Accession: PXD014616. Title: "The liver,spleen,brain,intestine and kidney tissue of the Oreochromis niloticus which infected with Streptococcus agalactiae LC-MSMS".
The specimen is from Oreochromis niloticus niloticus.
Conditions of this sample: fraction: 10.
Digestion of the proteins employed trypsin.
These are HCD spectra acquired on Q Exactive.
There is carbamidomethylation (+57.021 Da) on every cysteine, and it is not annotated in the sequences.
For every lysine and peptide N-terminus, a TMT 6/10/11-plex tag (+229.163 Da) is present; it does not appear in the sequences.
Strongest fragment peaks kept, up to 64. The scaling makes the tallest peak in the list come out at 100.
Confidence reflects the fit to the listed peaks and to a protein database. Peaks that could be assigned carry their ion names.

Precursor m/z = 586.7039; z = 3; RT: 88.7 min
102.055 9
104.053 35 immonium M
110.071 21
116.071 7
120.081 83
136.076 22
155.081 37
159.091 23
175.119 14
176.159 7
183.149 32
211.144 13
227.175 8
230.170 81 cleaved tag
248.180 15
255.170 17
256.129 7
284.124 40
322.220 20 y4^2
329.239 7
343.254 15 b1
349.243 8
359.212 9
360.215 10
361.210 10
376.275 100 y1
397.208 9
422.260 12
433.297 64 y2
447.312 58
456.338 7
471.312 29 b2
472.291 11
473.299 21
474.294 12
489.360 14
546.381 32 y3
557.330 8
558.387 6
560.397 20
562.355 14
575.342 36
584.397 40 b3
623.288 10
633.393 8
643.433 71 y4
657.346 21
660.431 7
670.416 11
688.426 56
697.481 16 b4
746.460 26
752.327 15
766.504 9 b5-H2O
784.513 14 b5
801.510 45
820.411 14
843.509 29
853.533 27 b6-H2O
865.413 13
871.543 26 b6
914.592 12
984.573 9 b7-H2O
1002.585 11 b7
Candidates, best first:
1. LQILSSMLPLGK (99%)
Molecular formula: C75[13C]8H146N16[15N]2O20S
Theoretical neutral mass: 1757.0891 Da
Precursor mass error: +0.5 ppm
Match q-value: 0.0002
Organism: Oreochromis niloticus